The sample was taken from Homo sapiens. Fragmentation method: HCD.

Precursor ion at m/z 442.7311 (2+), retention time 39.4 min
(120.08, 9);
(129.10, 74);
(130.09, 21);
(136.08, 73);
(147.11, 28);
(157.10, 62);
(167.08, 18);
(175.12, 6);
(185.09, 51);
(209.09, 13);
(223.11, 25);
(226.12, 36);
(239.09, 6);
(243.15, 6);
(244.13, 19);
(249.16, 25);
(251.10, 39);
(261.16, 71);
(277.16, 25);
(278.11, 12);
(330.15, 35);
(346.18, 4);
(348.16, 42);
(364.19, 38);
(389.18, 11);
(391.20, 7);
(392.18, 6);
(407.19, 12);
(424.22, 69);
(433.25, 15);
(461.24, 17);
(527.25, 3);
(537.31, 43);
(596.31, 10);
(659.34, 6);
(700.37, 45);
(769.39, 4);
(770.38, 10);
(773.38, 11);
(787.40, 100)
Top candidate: PSYLYNK, probability 99%
PTMs: none
Formula: C42H61N9O12
Error: +4.2 ppm
Explained intensity: 89%
Cleavages seen: 6 of 6
Order taken from the database: none
Ion assignments: 787.40 [y6], 129.10 [y1-H2O], 136.08 [immonium Y], 261.16 [y2], 424.22 [y3], 157.10 [a2], 185.09 [b2], 700.37 [y5], 537.31 [y4], 348.16 [b3], 251.10 [SY internal], 364.19 [SYL internal], 330.15 [b3-H2O], 147.11 [y1], 223.11 [SY-CO internal], 277.16 [YL internal], 249.16 [YL-CO internal], 130.09 [y1-NH3], 244.13 [y2-NH3], 167.08 [b2-H2O], 461.24 [b4], 433.25 [a4], 407.19 [y3-NH3], 278.11 [YN internal], 391.20 [LYN internal], 243.15 [y2-H2O], 346.18 [SYL-H2O internal], 769.39 [y6-H2O], 527.25 [SYLY internal]